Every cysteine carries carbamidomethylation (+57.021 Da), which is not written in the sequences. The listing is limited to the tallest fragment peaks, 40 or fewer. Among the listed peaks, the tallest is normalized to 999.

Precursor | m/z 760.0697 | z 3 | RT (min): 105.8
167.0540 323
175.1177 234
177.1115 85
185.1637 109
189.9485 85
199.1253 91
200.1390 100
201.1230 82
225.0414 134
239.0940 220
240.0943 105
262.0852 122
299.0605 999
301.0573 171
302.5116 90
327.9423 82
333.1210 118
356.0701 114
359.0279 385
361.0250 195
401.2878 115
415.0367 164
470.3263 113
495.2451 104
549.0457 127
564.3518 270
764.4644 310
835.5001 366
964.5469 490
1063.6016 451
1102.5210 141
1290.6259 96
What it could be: {"LGEGTGAALAM[+15.9949]NLVEASLYILR": "probable"}
Modifications: oxidation on M11
Calculated mass: 2277.2039 Da
Bonds covered: 8 of 21
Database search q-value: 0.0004
Observed mass: 2277.187 Da
Labelled peaks: 175.1177 y1, 333.1210 internal-AM[+15.9949]N, 401.2878 y3, 564.3518 y4, 764.4644 y6, 835.5001 y7, 964.5469 y8, 1063.6016 y9, 1102.5210 b12

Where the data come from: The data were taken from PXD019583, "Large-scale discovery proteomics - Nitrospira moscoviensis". The biological material was derived from Nitrospira moscoviensis. Experimental condition: run type: fraction series; strain: M-1; genome: NZ_CP011801.1; material: cells; medium: NOB mineral salts medium with nitrite; setting: membrane bioreactor, steady state; extract: soluble protein fraction, high pH reversed-phase fractionated; fraction: high pH fraction 8. Enzyme used for proteolysis: trypsin. The experiment used Q Exactive as its mass spectrometer.